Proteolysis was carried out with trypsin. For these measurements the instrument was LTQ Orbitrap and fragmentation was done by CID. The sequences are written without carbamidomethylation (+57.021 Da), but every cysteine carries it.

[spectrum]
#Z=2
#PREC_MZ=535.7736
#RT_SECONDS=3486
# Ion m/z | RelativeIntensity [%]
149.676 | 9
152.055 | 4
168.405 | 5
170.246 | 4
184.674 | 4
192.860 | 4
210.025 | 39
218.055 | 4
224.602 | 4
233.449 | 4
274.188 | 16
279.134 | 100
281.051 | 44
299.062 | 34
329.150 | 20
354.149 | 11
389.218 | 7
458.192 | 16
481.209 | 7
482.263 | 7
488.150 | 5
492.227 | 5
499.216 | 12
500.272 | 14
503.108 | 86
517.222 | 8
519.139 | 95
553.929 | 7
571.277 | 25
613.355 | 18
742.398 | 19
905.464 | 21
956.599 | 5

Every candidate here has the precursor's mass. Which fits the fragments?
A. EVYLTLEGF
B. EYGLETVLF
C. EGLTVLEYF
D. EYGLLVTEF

EGLTVLEYF, labeled C. b and y ions with a match: 1 for A, 1 for B, 7 for C and 1 for D.

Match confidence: 0.99
Marked peaks: 571.277 [y4] | 905.464 [b8] | 329.150 [y2] | 742.398 [b7] | 613.355 [b6] | 458.192 [y3] | 500.272 [b5] | 482.263 [b5-H2O]